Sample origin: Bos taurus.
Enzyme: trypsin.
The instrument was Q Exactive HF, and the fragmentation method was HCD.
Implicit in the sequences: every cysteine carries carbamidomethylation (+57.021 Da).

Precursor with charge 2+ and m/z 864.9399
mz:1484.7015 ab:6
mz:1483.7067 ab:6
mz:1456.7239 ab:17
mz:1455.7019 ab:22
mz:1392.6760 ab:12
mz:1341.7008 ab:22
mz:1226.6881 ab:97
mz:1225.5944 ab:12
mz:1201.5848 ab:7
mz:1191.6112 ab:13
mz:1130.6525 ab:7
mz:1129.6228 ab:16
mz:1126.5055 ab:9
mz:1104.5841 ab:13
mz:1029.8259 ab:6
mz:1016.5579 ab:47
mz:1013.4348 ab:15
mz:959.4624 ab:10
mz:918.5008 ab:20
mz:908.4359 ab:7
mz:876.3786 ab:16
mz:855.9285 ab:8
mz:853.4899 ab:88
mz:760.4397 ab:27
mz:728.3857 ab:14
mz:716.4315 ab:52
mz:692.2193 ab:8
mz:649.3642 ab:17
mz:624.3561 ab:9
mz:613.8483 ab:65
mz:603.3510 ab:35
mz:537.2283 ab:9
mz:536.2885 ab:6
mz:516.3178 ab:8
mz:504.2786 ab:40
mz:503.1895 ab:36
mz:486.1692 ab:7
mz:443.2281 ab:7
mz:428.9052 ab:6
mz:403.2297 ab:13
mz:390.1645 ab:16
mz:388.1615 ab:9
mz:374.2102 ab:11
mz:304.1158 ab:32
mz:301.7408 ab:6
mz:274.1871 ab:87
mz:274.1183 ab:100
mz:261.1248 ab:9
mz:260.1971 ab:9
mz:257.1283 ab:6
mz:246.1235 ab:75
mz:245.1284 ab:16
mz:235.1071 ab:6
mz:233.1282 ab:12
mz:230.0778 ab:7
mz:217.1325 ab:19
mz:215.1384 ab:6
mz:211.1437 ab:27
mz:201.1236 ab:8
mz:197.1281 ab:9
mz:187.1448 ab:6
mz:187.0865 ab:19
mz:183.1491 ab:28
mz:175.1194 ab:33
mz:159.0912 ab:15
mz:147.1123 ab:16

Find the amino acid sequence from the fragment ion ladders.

From precursor m/z 864.9399 and charge 2+, the neutral mass comes to 1727.865 Da.

Stepping through the y ions from the C-terminus, beginning from water plus a proton (19.018):
y1 175.1194: +156.1016 = R
y2 274.1871: +99.0677 = V
y3 403.2297: +129.0426 = E
y4 504.2786: +101.0489 = T
y5 603.3510: +99.0724 = V
y6 716.4315: +113.0805 = L/I
y7 853.4899: +137.0584 = H
y8 1016.5579: +163.0680 = Y
y9 1129.6228: +113.0649 = L/I
y10 1226.6881: +97.0653 = P
y11 1341.7008: +115.0127 = D
Subtract the last y ion from the whole peptide (MH+): 387.17 = a gap of unknown composition

b series read N-terminus first; origin at a proton (1.007):
b2 274.1183: +273.1110 = a gap, perhaps C(+57.02) + L/I, or S + W
b3 388.1615: +114.0432 = N
b4 503.1895: +115.0280 = D
b? 876.3786: +373.1891 = a gap of unknown composition
b? 1013.4348: +137.0562 = H
b? 1225.5944: +212.1596 = a gap, perhaps L/I + V
b? 1455.7019: +230.1075 = a gap, perhaps E + T, or M + V
The last b ion falls 255.16 short of MH+ minus water, which corresponds to a gap, perhaps R + V

Combined: {273.1110}NDPLYHLVTEVR. These steps give only the mass of each gap. L is written for L/I.

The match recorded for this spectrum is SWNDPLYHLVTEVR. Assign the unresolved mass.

273.1110: SW, 273.111 by calculation
The whole peptide comes to 1727.863 Da, against 1727.865 measured.

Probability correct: 0.99
Ions assigned: 175.1194 is y1; 274.1871 is y2; 403.2297 is y3; 504.2786 is y4; 603.3510 is y5; 716.4315 is y6; 853.4899 is y7; 1016.5579 is y8; 1129.6228 is y9; 1226.6881 is y10; 613.8483 is y10++; 1341.7008 is y11; 728.3857 is y12++; 274.1183 is b2; 388.1615 is b3; 503.1895 is b4; 876.3786 is b7; 1013.4348 is b8; 1225.5944 is b10; 1455.7019 is b12; 486.1692 is b4-NH3; 246.1235 is a2; 855.9285 is prec-H2O++; 183.1491 is int(PL-CO); 201.1236 is int(VT); 211.1437 is int(PL); 230.0778 is int(ND); 374.2102 is int(PLY); 159.0912 is Imm-W